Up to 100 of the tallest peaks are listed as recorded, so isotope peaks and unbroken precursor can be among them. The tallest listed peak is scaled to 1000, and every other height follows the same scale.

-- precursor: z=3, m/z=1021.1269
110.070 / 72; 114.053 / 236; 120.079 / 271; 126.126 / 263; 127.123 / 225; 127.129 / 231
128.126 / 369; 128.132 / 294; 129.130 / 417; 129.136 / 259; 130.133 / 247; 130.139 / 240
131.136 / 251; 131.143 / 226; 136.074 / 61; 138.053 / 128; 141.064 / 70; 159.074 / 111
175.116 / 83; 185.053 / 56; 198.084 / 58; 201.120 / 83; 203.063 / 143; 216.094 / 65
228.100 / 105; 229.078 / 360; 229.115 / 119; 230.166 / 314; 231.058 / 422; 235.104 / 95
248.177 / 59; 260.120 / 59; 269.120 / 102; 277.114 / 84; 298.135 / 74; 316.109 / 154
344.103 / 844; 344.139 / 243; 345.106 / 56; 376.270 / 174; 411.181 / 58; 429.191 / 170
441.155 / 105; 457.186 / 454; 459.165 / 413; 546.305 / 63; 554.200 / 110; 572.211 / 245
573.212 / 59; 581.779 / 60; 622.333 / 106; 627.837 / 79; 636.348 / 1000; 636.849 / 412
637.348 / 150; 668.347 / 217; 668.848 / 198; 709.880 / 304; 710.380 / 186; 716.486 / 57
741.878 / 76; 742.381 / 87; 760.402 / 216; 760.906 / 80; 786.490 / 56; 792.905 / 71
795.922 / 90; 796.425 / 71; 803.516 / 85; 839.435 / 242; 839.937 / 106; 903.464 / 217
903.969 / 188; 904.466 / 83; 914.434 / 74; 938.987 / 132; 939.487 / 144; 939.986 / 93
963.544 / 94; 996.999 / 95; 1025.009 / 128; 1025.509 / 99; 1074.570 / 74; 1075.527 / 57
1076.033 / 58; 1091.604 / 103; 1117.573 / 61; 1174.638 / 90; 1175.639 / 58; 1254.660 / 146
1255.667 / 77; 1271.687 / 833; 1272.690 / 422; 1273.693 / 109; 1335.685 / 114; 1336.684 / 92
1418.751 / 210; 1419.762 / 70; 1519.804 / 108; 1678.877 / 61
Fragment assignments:
376.27 → y1
716.49 → y4
803.52 → y5
963.54 → y6
1091.60 → y7
546.31 → y7^2
1335.69 → y9
668.35 → y9^2
741.88 → y10^2
114.05 → b1
229.08 → b2
344.10 → b3
457.19 → b4
572.21 → b5
786.49 → y5-17
1074.57 → y7-17
1174.64 → y8-64
1271.69 → y9-64
636.35 → y9-64^2
1418.75 → y10-64
709.88 → y10-64^2
1519.80 → y11-64
554.20 → b5-18
316.11 → a3
429.19 → a4
198.08 → internal-GAS-18
216.09 → internal-GAS
260.12 → internal-SAT
344.14 → internal-DDL
459.17 → internal-DDLD
120.08 → immonium F
230.17 → intact tag
126.13 → reporter ion
127.12 → reporter ion
127.13 → reporter ion
128.13 → reporter ion
128.13 → reporter ion
129.13 → reporter ion
129.14 → reporter ion
130.13 → reporter ion
130.14 → reporter ion
131.14 → reporter ion
131.14 → reporter ion
345.11 → b3+i
573.21 → b5+i
636.85 → y9-64^2+i
637.35 → y9-64^2+2i
668.85 → y9^2+i
710.38 → y10-64^2+i
742.38 → y10^2+i
1175.64 → y8-64+i
1272.69 → y9-64+i
1273.69 → y9-64+2i
1336.68 → y9+i
1419.76 → y10-64+i
Leading candidate: (+42.01)-ADDLDFETGDAGASATFPM(+15.99)QC(+57.02)SALRK(+229.16) - 99%
Modifications: acetylation on the N-terminus, oxidation on M19, carbamidomethylation on C21 and a TMT 6/10/11-plex tag on K26
Error: -13.7 ppm
Matched intensity: 72%
Observed mass: 3060.359 Da
Residues whose order the peaks leave open: F6-T16, P18-M19, A23-R25

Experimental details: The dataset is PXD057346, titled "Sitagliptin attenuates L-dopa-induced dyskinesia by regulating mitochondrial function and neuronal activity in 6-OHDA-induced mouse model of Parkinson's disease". Sample from Mus musculus. Conditions of this sample: run type: fraction series; material: striatum; mixed conditions: vehicle + L-dopa and sitagliptin + L-dopa; fraction: fraction 11. The proteins underwent trypsin digestion. Instrument: Orbitrap Exploris 240, HCD.